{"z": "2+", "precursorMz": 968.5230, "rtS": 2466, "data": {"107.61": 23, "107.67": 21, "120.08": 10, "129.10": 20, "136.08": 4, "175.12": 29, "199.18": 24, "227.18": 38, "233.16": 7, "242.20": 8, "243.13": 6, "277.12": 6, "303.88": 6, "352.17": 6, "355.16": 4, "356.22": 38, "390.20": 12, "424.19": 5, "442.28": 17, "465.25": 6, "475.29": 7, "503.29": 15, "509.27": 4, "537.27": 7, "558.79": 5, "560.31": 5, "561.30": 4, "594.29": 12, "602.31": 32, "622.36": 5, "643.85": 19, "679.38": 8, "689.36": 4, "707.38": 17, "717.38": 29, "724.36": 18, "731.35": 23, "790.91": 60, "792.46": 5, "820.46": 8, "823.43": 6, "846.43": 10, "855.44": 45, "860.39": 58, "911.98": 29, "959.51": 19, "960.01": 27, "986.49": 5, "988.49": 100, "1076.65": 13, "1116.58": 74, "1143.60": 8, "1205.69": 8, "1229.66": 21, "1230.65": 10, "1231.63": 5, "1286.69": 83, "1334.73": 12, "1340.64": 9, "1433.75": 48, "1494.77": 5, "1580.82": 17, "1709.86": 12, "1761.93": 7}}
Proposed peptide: ILEFFGLKKEEC[+57.0215]PAVR
Chance of being right: 99%
PTMs: carbamidomethylation on C12
Calculated monoisotopic mass: 1935.0288 Da
Precursor error: +1.4 ppm
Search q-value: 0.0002
Residues whose order the peaks leave open: P13-V15
Peak annotations: 120.08 immonium F, 175.12 y1, 199.18 a2, 227.18 b2, 243.13 int LE, 277.12 int EF, 352.17 int FFG, 356.22 b3, 390.20 int LEF, 424.19 int EFF, 442.28 y4, 465.25 int FFGL, 475.29 a4, 503.29 b4, 537.27 int LEFF, 558.79 y9++, 602.31 y5, 643.85 y11++, 679.38 a6, 689.36 b6-H2O, 707.38 b6, 717.38 y12++, 731.35 y6, 790.91 y13++, 792.46 a7, 820.46 b7, 846.43 y14-H2O++, 855.44 y14++, 860.39 y7, 911.98 y15++, 959.51 parent-H2O++, 960.01 parent-NH3++, 988.49 y8, 1076.65 b9, 1116.58 y9, 1205.69 b10, 1229.66 y10, 1286.69 y11, 1334.73 b11, 1433.75 y12, 1494.77 b12, 1580.82 y13, 1709.86 y14, 1761.93 b15

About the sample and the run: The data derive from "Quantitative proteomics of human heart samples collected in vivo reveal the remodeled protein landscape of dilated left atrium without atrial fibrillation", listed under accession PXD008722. Biological source: Homo sapiens. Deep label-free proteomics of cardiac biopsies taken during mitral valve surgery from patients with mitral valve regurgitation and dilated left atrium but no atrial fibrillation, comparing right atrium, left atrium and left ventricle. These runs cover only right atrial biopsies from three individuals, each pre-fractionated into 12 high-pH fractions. The sample: material: right atrium biopsy; clinical group: mitral valve regurgitation; fraction: 6. Proteins were proteolysed with trypsin. The instrument in this experiment was Q Exactive; ions were fragmented by HCD.